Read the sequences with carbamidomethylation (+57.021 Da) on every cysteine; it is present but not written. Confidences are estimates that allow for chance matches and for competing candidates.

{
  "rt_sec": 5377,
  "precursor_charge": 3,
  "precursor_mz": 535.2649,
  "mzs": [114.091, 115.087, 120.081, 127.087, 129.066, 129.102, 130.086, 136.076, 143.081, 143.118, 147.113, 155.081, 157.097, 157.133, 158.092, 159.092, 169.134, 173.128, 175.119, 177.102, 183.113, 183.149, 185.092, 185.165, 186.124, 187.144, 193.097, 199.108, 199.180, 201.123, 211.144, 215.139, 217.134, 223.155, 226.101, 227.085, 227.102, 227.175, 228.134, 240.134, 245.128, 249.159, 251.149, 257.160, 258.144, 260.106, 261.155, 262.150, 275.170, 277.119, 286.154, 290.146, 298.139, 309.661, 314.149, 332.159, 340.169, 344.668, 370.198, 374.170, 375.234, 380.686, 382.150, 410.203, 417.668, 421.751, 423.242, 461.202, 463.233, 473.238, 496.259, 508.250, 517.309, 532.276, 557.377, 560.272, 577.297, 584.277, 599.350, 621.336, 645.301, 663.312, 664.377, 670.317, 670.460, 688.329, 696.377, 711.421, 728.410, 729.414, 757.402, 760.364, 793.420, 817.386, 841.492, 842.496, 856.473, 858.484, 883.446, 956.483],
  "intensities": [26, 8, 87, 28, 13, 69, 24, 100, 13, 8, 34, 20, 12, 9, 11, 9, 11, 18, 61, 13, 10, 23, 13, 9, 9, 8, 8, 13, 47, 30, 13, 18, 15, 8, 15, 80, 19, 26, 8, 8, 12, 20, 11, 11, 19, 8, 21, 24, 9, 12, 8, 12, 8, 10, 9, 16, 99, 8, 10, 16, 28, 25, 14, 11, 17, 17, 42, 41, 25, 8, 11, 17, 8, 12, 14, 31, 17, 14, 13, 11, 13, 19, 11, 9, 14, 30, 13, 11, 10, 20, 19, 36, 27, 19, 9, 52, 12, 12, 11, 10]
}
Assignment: SPFEVQVGPEAGMQK
Assignment confidence: 99%
Runners-up: none found
Theoretical neutral mass: 1602.7712 Da
Cleavages seen: 11 of 14
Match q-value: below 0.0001
Protein's organism: Homo sapiens
Measured neutral mass: 1602.773 Da
Order not fixed by the main ion series: S1-P2, E10-A11, G12-M13
Labelled peaks:
imm F: 120.08
y1-H2O: 129.10
y1-NH3: 130.09
y1: 147.11
a2: 157.10
b2: 185.09
y2-H2O: 257.16
y2-NH3: 258.14
AGM internal: 260.11
y2: 275.17
PEA internal: 298.14
b3-H2O: 314.15
b3: 332.16
PFE internal: 374.17
y7^2: 380.69
b4: 461.20
y4: 463.23
PFEV internal: 473.24
a5: 532.28
b5: 560.27
y6-H2O: 645.30
y6: 663.31
b6-H2O: 670.32
b6: 688.33
y7: 760.36
y8: 817.39

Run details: Organisms in this study: Escherichia coli and Homo sapiens. Sample details: strain: A549; material: cells; treatment: 4% formaldehyde fixation + 0.1% Triton X-100 permeabilization; dose: 1 mM labeling reagent; time: 30 min labeling; medium: Ham's F-12K with 10% FBS. Protein digestion was performed with trypsin. Instrument used: Orbitrap Eclipse. Fragmentation used: HCD.